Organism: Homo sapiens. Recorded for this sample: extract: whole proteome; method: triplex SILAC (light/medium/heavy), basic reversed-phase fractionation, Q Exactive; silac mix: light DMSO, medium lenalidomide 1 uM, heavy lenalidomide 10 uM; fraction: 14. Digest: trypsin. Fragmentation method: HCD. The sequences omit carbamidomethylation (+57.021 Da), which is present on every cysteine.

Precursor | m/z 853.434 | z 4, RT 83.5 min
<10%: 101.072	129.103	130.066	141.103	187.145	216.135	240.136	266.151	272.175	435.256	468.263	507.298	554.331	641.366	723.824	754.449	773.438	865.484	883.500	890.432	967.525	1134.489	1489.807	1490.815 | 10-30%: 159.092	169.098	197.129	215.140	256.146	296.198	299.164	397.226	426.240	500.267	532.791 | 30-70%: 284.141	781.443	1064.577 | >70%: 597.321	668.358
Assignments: {"imm Q": 101.072, "int(AP-CO)": 141.103, "imm W": 159.092, "int(AP)": 169.098, "a2": 187.145, "b2-H2O": 197.129, "b2": 215.140, "int(SK)": 216.135, "int(PW-CO)": 256.146, "int(APP)": 266.151, "y2": 272.175, "int(PW)": 284.141, "b3-H2O": 296.198, "y5^2": 299.164, "int(PWI)": 397.226, "int(PTVQ)": 426.240, "int(PWIA)": 468.263, "y4": 500.267, "y9^2": 532.791, "y5": 597.321, "y6": 668.358, "y7": 781.443, "b8": 890.432, "y8": 967.525, "y9": 1064.577, "y13": 1489.807, "y13 13C": 1490.815}
Match: ITVFDENADEASTAELSKPTVQPWIAPPMPR
Certainty: 90%
Lower-ranked matches: none found
Modified residues: none | Calculated monoisotopic mass: 3409.6864 Da | Share of listed intensity explained: 85% | Organism: Homo sapiens | Stretches of unproven order: I1-T2, V3-A8, D9-K18, P19-Q22, P28-M29, P30-R31